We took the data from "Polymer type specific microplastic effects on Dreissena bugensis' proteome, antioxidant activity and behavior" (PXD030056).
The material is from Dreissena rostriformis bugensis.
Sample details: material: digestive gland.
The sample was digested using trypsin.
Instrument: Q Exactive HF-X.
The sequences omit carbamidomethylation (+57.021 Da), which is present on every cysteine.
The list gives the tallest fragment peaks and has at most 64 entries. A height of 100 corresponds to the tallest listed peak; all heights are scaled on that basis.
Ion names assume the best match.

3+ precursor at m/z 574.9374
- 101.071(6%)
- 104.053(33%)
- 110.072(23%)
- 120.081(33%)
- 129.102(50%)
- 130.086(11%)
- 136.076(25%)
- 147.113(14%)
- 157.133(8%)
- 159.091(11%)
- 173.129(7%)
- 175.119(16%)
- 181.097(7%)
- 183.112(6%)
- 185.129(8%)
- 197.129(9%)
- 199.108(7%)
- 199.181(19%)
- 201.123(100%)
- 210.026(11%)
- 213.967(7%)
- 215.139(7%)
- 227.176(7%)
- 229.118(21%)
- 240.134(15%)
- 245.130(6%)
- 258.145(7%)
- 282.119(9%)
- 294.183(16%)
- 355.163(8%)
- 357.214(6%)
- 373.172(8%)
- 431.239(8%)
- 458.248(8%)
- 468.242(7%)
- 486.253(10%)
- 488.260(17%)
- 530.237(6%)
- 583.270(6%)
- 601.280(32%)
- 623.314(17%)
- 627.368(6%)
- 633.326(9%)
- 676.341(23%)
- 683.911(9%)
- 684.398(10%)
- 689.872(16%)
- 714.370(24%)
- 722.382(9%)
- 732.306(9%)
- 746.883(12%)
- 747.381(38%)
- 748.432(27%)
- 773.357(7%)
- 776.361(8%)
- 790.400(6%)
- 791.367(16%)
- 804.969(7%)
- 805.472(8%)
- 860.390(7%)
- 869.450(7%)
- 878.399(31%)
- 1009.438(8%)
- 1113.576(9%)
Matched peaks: 147.113 [y1+ +K]; 294.183 [y2+ +F]; 431.239 [y3+ +H]; 488.260 [y4+ +G]; 676.341 [y6+ +TS]; 791.367 [y7+ +D]; 878.399 [y8+ +S]; 1009.438 [y9+ +M]; 229.118 [b2+ +DI]; 486.253 [b4+ +EK]; 601.280 [b5+ +D]; 714.370 [b6+ +I]; 129.102 [y1-H2O+]; 130.086 [y1-NH3+]; 773.357 [y7-H2O+]; 860.390 [y8-H2O+]; 468.242 [b4-H2O+]; 583.270 [b5-H2O+]; 201.123 [a2+]; 240.134 [internal-EK-H2O]; 245.130 [internal-IM]; 258.145 [internal-EK]; 282.119 [internal-SGH]; 355.163 [internal-EKD-H2O]; 357.214 [internal-KDI]; 373.172 [internal-EKD]; 104.053 [imm M]; 110.072 [imm H]; 120.081 [imm F]
Candidates:
- DIEKDIMSDTSGHFK (0.98)
Theoretical neutral mass: 1721.7931 Da; Mass error: -1.6 ppm; Share of listed intensity explained: 59%; Backbone bonds with an ion: 11 of 14; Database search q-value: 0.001; Protein match: Annexin (DPMN_055249, A0A9D4HQH4); Position in protein: 136-150; Neutral mass: 1721.790 Da; Specificity: one end was not made by the enzyme; Order taken from the database: D1-I2, E3-K4, T10-S11